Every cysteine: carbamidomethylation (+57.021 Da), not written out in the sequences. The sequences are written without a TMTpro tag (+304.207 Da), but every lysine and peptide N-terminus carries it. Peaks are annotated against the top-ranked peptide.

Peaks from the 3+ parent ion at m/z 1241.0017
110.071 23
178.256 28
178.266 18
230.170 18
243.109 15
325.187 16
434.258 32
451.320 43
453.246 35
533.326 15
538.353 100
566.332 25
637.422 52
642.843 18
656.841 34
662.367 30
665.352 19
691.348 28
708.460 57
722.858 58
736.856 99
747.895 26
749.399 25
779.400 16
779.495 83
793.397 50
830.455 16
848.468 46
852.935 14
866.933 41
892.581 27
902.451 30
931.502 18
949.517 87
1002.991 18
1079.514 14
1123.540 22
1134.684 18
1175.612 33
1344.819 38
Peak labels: y1 (451.320), y2 (538.353), y3 (637.422), y4 (708.460), y5 (779.495), y6 (892.581), y8 (1134.684), y10 (1344.819), b1 (434.258), b2 (533.326), b3 (662.367), b4 (749.399), b5 (848.468), b6 (949.517), b8 (1175.612), b9^2 (656.841), b10^2 (736.856), b11^2 (793.397), b12^2 (866.933), b13^2 (902.451), b15^2 (1002.991), b5-H2O (830.455), b6-H2O (931.502), b18-H2O^2 (1123.540), internal NQ (243.109), internal PIN (325.187), internal PINQ (453.246), internal PINQI (566.332), imm. H (110.071)
Interpretation: EVESVTPEHCIFASNTSALPINQIAAVSK
Assignment confidence: 99%
Lower-ranked matches: none found
Modified residues: only the fixed ones
Chemical formula: C151[13C]14H268N38[15N]4O52S
Monoisotopic mass: 3719.9690 Da
Share of listed intensity explained: 82%
Bond coverage: 21 of 28
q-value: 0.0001
From protein: Trifunctional enzyme subunit alpha, mitochondrial (Hadha, Q8BMS1)
Location: 461-489
Taxon: Mus musculus

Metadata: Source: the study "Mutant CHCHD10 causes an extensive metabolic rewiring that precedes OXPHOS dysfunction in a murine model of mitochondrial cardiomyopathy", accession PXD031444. In terms of species, the sample is from Mus musculus. Sample details: material: heart. Digestion was done with trypsin. Instrument: Orbitrap Fusion Lumos (fragmentation by HCD).